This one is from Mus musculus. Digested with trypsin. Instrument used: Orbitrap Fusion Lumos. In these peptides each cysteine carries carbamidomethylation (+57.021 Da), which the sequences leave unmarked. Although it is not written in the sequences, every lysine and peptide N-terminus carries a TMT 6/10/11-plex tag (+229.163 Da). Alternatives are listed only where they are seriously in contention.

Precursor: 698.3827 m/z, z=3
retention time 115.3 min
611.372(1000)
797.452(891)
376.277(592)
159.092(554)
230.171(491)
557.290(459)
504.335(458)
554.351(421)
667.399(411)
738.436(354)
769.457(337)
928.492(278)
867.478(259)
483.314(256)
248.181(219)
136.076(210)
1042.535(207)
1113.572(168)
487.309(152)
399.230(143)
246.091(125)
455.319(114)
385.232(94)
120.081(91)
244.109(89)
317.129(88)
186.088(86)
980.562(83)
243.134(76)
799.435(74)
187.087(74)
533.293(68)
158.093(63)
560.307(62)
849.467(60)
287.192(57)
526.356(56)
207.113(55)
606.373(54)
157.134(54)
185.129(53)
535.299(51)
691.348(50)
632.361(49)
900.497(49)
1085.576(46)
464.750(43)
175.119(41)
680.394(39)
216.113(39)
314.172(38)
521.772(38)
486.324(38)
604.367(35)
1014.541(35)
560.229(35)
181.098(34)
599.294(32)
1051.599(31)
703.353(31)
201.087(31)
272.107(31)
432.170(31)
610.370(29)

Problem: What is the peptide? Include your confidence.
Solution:
* GPVAGWMNALEAYQK [secure, 99%]

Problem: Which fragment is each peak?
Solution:
| m/z | ion |
|---|---|
| 376.277 | y1 |
| 504.335 | y2 |
| 667.399 | y3 |
| 738.436 | y4 |
| 867.478 | y5 |
| 980.562 | y6 |
| 1051.599 | y7 |
| 287.192 | b1 |
| 483.314 | b3 |
| 554.351 | b4 |
| 611.372 | b5 |
| 797.452 | b6 |
| 928.492 | b7 |
| 1042.535 | b8 |
| 1113.572 | b9 |
| 486.324 | y2-H2O |
| 487.309 | y2-NH3 |
| 849.467 | y5-H2O |
| 455.319 | a3 |
| 526.356 | a4 |
| 769.457 | a6 |
| 900.497 | a7 |
| 1014.541 | a8 |
| 1085.576 | a9 |
| 157.134 | internal AL-CO |
| 158.093 | internal NA-CO |
| 185.129 | internal AL |
| 186.088 | internal NA |
| 201.087 | internal EA |
| 216.113 | internal GW-CO |
| 243.134 | internal LE |
| 244.109 | internal GW |
| 246.091 | internal MN |
| 314.172 | internal ALE |
| 317.129 | internal MNA |
| 432.170 | internal WMN |
| 136.076 | Imm-Y |
| 159.092 | Imm-W |
| 230.171 | tag ion |

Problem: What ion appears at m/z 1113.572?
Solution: The peak at m/z 1113.572 is the ion b9, which here means the first 9 residues (GPVAGWMNA), charge 1+.

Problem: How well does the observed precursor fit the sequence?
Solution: Calculation gives m/z 698.3800, hence an error of +3.9 ppm.

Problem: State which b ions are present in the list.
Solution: b1, b3, b4, b5, b6, b7, b8 and b9.